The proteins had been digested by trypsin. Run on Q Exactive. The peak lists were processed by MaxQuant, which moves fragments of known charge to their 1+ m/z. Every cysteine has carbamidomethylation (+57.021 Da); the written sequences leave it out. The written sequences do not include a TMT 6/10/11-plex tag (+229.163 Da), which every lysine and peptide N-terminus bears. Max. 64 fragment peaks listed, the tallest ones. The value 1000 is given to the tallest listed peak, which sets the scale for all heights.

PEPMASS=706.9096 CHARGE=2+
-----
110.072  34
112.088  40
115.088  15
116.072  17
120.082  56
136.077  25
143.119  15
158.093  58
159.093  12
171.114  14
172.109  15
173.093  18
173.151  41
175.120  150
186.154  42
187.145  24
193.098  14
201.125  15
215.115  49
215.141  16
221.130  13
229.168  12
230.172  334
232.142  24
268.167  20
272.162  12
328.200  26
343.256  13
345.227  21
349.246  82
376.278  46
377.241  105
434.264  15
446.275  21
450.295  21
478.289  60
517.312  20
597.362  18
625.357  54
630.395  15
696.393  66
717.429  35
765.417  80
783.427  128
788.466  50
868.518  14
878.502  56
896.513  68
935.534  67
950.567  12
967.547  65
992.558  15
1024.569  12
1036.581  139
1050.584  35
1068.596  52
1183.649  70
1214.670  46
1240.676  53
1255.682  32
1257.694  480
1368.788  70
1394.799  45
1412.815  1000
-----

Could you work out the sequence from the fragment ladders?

With a charge of 2+, the precursor at m/z 706.9096 amounts to 1411.805 Da as a neutral molecule.

y series (read from the C-terminus; start 19.018, water plus a proton):
y1 175.120: +156.102 = R
y2 232.142: +57.022 = G
y3 345.227: +113.085 = L/I
y4 446.275: +101.048 = T
y5 517.312: +71.037 = A
y6 630.395: +113.083 = L/I
y7 717.429: +87.034 = S
y8 788.466: +71.037 = A
y9 935.534: +147.068 = F
y10 1036.581: +101.047 = T
From the end of the y ladder to the whole peptide (MH+): 376.23 = F with the terminal +229.16

With a proton (1.007) as the starting point, the b ladder from the N-terminus reads:
b1 377.241: +376.234 = F with the terminal +229.16
b2 478.289: +101.048 = T
b3 625.357: +147.068 = F
b4 696.393: +71.036 = A
b5 783.427: +87.034 = S
b6 896.513: +113.086 = L/I
b7 967.547: +71.034 = A
b8 1068.596: +101.049 = T
Gap between the last b ion and the whole peptide (MH+, less water): 326.21 = a stretch that the mass alone does not identify

Answer: the peptide is FTFASLATLGR, with calculated mass 1411.803 Da. Note that the steps do not separate L from I.

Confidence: 99%
Matched peaks:
1412.815 p
230.172 cleaved tag
175.120 y1
1036.581 y10
783.427 b5
377.241 b1
349.246 a1
765.417 b5-H2O
896.513 b6
935.534 y9
696.393 b4
967.547 b7
478.289 b2
158.093 y1-NH3
878.502 b6-H2O
120.082 imm(F)
625.357 b3
1068.596 b8
788.466 y8
215.115 y2-NH3
112.088 imm(R-NH3)
1050.584 b8-H2O
717.429 y7
328.200 y3-NH3
232.142 y2
345.227 y3
446.275 y4
450.295 a2
517.312 y5
597.362 a3
630.395 y6
868.518 a6
272.162 int ASL